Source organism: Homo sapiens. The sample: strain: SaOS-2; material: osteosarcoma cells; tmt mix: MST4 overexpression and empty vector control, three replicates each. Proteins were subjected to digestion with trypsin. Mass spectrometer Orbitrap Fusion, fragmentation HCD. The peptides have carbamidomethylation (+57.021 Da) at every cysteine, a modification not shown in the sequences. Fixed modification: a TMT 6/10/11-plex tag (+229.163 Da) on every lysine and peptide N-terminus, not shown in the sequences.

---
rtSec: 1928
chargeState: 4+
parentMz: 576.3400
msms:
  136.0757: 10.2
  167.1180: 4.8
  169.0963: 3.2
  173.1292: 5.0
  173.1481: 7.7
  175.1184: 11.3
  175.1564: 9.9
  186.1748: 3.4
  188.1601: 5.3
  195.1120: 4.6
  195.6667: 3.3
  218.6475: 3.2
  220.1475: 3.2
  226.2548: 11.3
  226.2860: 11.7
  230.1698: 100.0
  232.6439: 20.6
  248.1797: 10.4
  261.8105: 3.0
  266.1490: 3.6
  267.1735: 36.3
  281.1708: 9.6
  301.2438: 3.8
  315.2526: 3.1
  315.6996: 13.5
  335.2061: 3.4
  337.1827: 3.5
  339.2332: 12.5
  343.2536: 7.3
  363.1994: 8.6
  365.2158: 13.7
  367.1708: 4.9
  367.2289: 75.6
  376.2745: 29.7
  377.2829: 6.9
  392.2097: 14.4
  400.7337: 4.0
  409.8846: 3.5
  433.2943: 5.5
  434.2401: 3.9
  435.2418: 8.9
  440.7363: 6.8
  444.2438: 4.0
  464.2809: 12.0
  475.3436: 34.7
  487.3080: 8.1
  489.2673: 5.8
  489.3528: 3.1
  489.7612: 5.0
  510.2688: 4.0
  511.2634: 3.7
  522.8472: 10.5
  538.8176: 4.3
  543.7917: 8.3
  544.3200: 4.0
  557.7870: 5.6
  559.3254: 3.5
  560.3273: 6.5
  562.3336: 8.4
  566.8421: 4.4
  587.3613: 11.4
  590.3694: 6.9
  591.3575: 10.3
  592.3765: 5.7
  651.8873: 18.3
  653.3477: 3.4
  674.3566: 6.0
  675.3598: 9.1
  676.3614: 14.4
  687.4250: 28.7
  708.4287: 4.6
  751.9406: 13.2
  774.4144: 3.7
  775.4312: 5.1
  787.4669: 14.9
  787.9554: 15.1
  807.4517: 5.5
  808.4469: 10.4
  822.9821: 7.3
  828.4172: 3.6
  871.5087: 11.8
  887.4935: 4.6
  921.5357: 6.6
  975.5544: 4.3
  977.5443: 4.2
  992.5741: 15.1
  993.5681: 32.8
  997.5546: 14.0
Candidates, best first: {"HPPPAASLEEKPDVK": "99%"}
Elemental formula: C96[13C]12H175N22[15N]3O29
Monoisotopic mass: 2301.3301 Da
Error: +0.3 ppm
Share of listed intensity explained: 50%
Backbone bonds with an ion: 14 of 14
Taxon: Homo sapiens
Peak identities:
m/z 230.1698: whole tag
m/z 232.6439: b(2)^2
m/z 266.1490: internal PPA
m/z 281.1708: b(3)^2
m/z 335.2061: y(4)-H2O^2
m/z 339.2332: a(1)
m/z 363.1994: internal PPPA
m/z 365.2158: b(5)^2
m/z 367.2289: b(1)
m/z 376.2745: y(1)
m/z 400.7337: b(6)^2
m/z 434.2401: internal PPPAA
m/z 435.2418: b(7)-H2O^2
m/z 464.2809: b(2)
m/z 475.3436: y(2)
m/z 522.8472: y(5)^2
m/z 587.3613: y(6)^2
m/z 590.3694: y(3)
m/z 651.8873: y(7)^2
m/z 687.4250: y(4)
m/z 708.4287: y(8)^2
m/z 751.9406: y(9)^2
m/z 787.4669: y(10)^2
m/z 822.9821: y(11)^2
m/z 871.5087: y(12)^2
m/z 887.4935: b(7)